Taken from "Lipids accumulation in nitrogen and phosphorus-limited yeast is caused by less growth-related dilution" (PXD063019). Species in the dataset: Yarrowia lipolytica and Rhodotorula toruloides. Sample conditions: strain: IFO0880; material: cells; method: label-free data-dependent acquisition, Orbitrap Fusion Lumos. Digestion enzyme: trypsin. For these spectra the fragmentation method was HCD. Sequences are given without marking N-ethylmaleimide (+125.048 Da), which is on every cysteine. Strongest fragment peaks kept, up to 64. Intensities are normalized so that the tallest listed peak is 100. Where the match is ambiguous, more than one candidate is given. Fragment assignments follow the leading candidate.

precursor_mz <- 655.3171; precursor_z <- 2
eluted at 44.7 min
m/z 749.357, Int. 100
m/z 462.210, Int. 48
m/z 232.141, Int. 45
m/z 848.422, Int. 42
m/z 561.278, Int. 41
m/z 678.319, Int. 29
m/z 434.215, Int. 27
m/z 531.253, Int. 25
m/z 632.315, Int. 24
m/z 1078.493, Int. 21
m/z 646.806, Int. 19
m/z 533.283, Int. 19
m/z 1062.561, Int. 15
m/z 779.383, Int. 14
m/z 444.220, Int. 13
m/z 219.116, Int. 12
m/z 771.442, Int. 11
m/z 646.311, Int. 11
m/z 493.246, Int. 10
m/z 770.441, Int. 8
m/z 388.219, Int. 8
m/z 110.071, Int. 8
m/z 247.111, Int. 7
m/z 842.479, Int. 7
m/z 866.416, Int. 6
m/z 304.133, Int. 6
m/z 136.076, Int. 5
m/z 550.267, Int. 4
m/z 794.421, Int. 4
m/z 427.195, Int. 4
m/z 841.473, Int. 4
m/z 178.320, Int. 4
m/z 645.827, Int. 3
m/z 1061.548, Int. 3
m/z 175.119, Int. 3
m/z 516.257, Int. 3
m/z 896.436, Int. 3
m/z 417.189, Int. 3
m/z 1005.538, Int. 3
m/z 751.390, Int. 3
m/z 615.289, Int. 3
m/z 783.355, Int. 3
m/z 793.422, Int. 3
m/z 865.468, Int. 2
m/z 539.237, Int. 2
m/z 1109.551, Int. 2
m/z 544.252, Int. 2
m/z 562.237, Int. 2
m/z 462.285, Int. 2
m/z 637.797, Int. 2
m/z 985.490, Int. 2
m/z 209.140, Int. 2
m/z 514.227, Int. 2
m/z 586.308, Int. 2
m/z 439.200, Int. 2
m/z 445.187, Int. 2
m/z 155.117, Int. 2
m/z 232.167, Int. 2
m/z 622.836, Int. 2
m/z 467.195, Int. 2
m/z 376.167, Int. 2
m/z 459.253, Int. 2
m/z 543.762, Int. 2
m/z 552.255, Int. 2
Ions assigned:
175.119	y(1)
232.141	y(2)
444.220	y(4)
531.253	y(5)
678.319	y(6)
749.357	y(7)
848.422	y(8)
985.490	y(9)
493.246	y(9)++
550.267	y(10)++
462.210	b(4)
561.278	b(5)
632.315	b(6)
779.383	b(7)
866.416	b(8)
1078.493	b(10)
427.195	y(4)-NH3
514.227	y(5)-NH3
445.187	b(4)-NH3
544.252	b(5)-NH3
615.289	b(6)-NH3
434.215	a(4)
533.283	a(5)
751.390	a(7)
646.311	precursor-H2O++
646.806	precursor-NH3++
110.071	imm H
Candidate: [Gln->pyro-Glu]-QVNHVAFSPDGR, 0.99
Modifications: cyclisation to pyroglutamate on the N-terminus
Share of listed intensity explained: 78%